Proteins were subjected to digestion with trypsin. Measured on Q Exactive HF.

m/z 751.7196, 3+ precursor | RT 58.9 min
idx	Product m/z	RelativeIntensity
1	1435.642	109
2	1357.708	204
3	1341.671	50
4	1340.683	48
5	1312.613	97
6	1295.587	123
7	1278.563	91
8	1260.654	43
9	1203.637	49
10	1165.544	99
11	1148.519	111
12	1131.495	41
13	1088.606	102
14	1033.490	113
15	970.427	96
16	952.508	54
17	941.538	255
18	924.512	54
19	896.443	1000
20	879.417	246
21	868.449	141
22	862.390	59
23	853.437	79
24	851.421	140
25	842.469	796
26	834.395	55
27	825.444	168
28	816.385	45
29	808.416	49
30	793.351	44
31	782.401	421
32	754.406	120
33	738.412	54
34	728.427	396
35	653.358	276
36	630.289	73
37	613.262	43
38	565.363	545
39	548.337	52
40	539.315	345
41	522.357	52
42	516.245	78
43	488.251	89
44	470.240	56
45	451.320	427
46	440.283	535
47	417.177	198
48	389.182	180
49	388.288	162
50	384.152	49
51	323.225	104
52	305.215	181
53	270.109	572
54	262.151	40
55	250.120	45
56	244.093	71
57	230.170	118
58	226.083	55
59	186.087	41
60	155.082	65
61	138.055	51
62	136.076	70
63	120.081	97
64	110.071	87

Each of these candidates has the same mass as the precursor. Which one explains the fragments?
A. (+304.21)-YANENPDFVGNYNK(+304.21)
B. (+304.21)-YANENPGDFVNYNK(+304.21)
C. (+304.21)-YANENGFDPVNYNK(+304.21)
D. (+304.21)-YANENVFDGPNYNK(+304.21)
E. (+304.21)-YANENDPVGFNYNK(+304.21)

Answer: B ((+304.21)-YANENPGDFVNYNK(+304.21)).

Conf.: 0.99
Peak assignments: 896.443 -> b5+, 842.469 -> y4+, 270.109 -> int(PGD), 565.363 -> y2+, 440.283 -> a1+, 451.320 -> y1+, 782.401 -> b4+, 728.427 -> y3+, 539.315 -> b2+, 653.358 -> b3+, 941.538 -> y5+, 879.417 -> b5-NH3+, 1357.708 -> y9+, 417.177 -> int(PGDF), 305.215 -> tag ion, 825.444 -> y4-NH3+, 868.449 -> a5+, 1295.587 -> b9-NH3+, 754.406 -> a4+, 1033.490 -> b7-NH3+, 1148.519 -> b8-NH3+, 1088.606 -> y6+, 1165.544 -> b8+, 120.081 -> imm F, 1312.613 -> b9+, 516.245 -> int(PGDFV), 630.289 -> int(PGDFVN), 244.093 -> int(NE), 136.076 -> imm Y, 155.082 -> int(PG), 226.083 -> int(NE-H2O), 924.512 -> y5-NH3+, 548.337 -> y2-NH3+, 1203.637 -> y7+, 384.152 -> int(NPGD), 1340.683 -> y9-NH3+, 1260.654 -> y8+, 186.087 -> int(AN)